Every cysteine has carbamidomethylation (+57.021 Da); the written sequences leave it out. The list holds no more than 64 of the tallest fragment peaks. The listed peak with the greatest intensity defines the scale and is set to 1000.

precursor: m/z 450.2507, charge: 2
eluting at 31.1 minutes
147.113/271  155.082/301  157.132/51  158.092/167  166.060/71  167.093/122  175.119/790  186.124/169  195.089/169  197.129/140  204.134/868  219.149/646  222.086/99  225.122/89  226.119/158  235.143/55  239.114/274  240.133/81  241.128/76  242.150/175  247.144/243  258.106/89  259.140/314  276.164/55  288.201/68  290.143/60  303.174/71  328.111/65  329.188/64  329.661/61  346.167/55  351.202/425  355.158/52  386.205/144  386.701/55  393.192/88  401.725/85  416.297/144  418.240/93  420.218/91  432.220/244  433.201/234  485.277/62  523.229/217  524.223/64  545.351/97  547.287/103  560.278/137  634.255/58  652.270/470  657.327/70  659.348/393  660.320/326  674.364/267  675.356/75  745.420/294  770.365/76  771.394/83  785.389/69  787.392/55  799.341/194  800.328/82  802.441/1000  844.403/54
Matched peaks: 147.11 [y1], 416.30 [y3], 745.42 [y6], 802.44 [y7], 401.73 [y7++], 155.08 [b2], 226.12 [b3], 355.16 [b4], 258.11 [internal GAE]
Putative IDs:
1. PGAEELRK, very strong
Modified residues: none
Calculated monoisotopic mass: 898.4872 Da
Precursor error: -0.4 ppm
Explained intensity: 20%
Cleavages seen: 6 of 7
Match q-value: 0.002
Protein: Estradiol 17-beta-dehydrogenase 2 (Hsd17b2, Q62730)
Protein positions: 120-127
Organism: Rattus norvegicus
Termini: one end was not made by the enzyme
Order not shown by the fragments: L6-R7

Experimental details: The origin of the sample is Rattus norvegicus. Experimental condition: strain: Sprague-Dawley; material: liver; treatment: none (standard diet alone); dose: 0 mg/kg body weight; medium: standard diet; time: 12 weeks. Proteins were subjected to digestion with trypsin. Fragmentation: HCD; instrument: Q Exactive.